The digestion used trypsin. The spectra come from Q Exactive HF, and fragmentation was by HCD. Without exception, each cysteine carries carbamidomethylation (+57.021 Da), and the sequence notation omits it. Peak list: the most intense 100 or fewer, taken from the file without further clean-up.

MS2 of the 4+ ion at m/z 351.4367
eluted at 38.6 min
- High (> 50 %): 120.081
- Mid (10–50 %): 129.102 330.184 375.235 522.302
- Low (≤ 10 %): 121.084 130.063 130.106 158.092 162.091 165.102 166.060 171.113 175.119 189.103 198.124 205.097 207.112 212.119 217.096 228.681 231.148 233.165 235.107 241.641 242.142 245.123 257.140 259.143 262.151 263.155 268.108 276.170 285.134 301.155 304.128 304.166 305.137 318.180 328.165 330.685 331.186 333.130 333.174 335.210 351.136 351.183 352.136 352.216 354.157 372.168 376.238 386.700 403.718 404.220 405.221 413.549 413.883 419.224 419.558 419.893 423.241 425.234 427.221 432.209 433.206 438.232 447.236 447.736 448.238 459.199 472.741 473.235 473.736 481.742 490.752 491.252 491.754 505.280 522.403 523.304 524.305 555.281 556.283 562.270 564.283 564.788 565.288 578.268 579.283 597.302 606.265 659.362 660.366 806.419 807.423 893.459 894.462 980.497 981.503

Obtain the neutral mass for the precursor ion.
The m/z less the proton mass (1.00728), all multiplied by 4, is 1401.718 Da.

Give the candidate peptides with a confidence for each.
1. FKFSSFHFLSR: 0.99

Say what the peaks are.
ion	m/z
imm. F	120.08
imm. F isotope	121.08
y1-NH3+	158.09
y1+	175.12
int. FS-CO	207.11
int. FS-H2O	217.10
int. FS	235.11
y2-NH3+	245.12
int. FH-CO	257.14
b2-NH3+	259.14
y2+	262.15
y2+ isotope	263.16
b2+	276.17
int. FH	285.13
y5++	330.18
y5++ isotope	330.69
y5++ 2nd isotope	331.19
int. SFH-H2O	354.16
int. SFH	372.17
y3+	375.24
y3+ isotope	376.24
y6++	403.72
y6++ isotope	404.22
y10+++	419.22
y10+++ isotope	419.56
y10+++ 2nd isotope	419.89
b3+	423.24
b7-H2O++	432.21
y7-H2O++	438.23
y7++	447.24
y7++ isotope	447.74
y7++ 2nd isotope	448.24
int. SSFH	459.20
y8-H2O++	481.74
y8++	490.75
y8++ isotope	491.25
y8++ 2nd isotope	491.75
y4-NH3+	505.28
y4+	522.30
y4+ isotope	523.30
y4+ 2nd isotope	524.31
y9-H2O++	555.28
y9++	564.28
y9++ isotope	564.79
y9++ 2nd isotope	565.29
b5+	597.30
y5+	659.36
y5+ isotope	660.37
y7+	893.46
y7+ isotope	894.46
y8+	980.50
y8+ isotope	981.50

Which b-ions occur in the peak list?
b2, b3 and b5.

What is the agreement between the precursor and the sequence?
The theoretical value, m/z 351.4371, yields a relative error of -1.2 ppm.

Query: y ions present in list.
y1, y2, y3, y4, y5, y6, y7, y8, y9 and y10.